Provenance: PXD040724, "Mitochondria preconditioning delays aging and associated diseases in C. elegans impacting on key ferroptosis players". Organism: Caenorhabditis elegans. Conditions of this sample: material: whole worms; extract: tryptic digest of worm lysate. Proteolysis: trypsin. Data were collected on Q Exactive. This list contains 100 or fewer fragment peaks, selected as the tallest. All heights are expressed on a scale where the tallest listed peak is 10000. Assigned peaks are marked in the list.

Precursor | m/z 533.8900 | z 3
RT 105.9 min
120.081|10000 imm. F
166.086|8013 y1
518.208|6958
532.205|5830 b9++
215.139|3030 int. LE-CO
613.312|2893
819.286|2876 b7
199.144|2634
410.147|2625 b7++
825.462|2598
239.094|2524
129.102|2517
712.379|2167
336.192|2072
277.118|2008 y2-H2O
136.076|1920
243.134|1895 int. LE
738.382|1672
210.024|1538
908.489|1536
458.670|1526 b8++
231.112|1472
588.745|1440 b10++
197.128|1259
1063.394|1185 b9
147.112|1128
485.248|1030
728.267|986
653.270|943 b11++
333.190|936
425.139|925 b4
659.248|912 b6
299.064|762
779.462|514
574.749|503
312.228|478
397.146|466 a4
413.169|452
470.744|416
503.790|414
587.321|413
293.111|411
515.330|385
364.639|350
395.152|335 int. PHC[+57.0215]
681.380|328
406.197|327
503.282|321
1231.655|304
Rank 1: DGDHPHC[+57.0215]PFLEEF
Reliability: firm
Alternatives: nothing close
Chemical formula: C71H94N18O23S; Calculated monoisotopic mass: 1598.6460 Da; Mass error: +1.4 ppm; Matched intensity: 50%; Bonds covered: 8 of 12; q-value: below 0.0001; Protein's organism: Caenorhabditis elegans; Measured neutral mass: 1598.648 Da; Order taken from the database: D1-H4, P5-H6